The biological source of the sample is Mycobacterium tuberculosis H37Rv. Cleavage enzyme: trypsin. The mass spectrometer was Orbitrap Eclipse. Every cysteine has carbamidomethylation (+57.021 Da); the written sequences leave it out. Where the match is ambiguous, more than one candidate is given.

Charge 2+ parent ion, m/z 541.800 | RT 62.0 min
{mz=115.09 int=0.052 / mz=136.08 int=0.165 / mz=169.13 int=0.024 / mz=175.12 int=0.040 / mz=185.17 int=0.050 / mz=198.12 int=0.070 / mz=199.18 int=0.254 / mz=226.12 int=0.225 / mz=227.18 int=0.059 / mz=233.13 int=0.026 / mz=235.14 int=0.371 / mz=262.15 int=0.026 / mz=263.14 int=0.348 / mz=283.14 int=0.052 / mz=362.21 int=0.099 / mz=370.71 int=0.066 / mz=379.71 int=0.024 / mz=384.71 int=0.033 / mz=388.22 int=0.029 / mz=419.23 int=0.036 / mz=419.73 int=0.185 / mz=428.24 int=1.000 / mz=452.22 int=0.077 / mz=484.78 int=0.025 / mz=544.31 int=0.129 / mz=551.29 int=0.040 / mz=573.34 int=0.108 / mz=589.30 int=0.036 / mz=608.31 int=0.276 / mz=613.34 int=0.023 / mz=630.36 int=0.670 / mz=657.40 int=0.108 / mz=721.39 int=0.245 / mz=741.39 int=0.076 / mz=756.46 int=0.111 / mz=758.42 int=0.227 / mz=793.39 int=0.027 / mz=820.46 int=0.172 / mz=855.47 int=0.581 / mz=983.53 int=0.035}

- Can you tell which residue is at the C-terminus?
  Lysine, i.e. K.

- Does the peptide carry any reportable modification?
  Yes. To report: oxidation on M8.

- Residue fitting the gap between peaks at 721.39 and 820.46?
  The observed gap, 99.07, agrees with the residue mass of valine (V), 99.07.

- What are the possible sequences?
  VYVIGVGM(+15.99)TK
How sure: 99%

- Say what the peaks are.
  136.08  imm(Y)
235.14  a2
263.14  b2
362.21  b3
388.22  y4-CH4SO
452.22  y4
544.31  y6-CH4SO
551.29  y5
608.31  y6
657.40  y7-CH4SO
721.39  y7
756.46  y8-CH4SO
820.46  y8
983.53  y9
Probably mixed in: LLPQGPTLSR (2+), giving y1 175.12, b2 227.18, y2 262.15, y5 573.34, y6 630.36, y7 758.42, y8 855.47